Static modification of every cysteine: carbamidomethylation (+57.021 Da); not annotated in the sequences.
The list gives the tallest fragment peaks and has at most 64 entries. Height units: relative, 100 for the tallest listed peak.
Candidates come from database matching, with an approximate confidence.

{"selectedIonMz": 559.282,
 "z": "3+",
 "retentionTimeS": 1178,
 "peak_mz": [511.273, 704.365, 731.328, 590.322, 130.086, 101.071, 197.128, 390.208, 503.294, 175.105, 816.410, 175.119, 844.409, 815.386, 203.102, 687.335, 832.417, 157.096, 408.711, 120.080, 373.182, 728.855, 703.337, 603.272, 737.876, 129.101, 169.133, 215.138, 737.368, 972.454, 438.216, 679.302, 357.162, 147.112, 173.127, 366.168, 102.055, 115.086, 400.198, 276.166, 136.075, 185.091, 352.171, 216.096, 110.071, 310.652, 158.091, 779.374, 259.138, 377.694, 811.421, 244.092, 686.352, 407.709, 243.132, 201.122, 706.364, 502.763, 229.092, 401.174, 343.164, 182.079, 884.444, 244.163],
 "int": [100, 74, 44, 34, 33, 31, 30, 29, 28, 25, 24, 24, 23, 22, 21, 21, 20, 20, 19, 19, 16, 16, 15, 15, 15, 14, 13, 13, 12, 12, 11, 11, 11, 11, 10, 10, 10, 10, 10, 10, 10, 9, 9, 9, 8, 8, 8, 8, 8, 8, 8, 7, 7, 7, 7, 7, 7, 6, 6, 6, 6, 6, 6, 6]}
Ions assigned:
ion	m/z
Q immonium	101.071
E immonium	102.055
y1-17	158.091
SL-28 internal	173.127
a2	175.105
y1	175.119
b2-18	185.091
SL internal	201.122
b2	203.102
NT internal	216.096
DQ internal	244.092
y2-17	259.138
y2	276.166
b6-18^2	357.162
b6^2	366.168
y3-17	373.182
y3	390.208
ERD internal	401.174
y7-18^2	407.709
y4	503.294
y5	590.322
b5	603.272
y6-18	686.352
y6-17	687.335
a6	703.337
y6	704.365
y12-17^2	728.855
b6	731.328
y12^2	737.368
y12^2 13C	737.876
y13-17^2	779.374
y7	832.417
b7	844.409
Ranked matches:
1) TTERDQLQNSLNTR	99%
Chemical formula: C66H114N24O27; Calculated mass: 1674.8285 Da; Intensity explained: 56%; Bond coverage: 10 of 13; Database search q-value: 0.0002; Precursor neutral mass: 1674.824 Da

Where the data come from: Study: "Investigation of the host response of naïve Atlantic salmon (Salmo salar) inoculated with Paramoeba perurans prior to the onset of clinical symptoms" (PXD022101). The origin of the sample is Salmo salar. Naive Atlantic salmon were challenged with the amoeba Paramoeba perurans, the cause of amoebic gill disease, and gill and serum were sampled from unchallenged controls and at 2, 3, 4, 7, 9, 11 and 14 days post-inoculation (four fish per timepoint). Label-free proteomics compared each timepoint with naive controls to characterise the early host immune response. This deposit holds serum runs only. Conditions of this sample: material: blood serum. Proteins were subjected to digestion with trypsin. Spectra were acquired by HCD fragmentation; the instrument was Q Exactive.